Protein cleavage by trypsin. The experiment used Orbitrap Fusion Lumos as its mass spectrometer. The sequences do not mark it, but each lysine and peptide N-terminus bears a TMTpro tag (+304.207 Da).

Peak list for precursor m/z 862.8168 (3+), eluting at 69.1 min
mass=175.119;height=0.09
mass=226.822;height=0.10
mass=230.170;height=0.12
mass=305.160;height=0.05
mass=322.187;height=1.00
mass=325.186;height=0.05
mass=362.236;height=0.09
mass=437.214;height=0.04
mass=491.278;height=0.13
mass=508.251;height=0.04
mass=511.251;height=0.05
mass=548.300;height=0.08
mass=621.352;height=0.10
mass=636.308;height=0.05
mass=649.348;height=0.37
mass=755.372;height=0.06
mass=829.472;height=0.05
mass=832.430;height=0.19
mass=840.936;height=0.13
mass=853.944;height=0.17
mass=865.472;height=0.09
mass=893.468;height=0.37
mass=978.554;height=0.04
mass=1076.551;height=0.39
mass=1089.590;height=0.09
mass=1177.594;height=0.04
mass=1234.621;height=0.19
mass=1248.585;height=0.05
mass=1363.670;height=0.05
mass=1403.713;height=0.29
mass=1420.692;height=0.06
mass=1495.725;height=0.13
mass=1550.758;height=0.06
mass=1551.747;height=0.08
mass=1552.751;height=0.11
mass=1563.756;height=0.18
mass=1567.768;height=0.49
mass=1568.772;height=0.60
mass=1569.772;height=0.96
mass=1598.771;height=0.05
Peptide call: GPQIEPVLENVQPNSAASK, 60%
Neutral mass: 2585.429 Da
Fragment matches: y8-17 at 1089.590, b1 at 362.236, b5 at 829.472, y7 at 978.554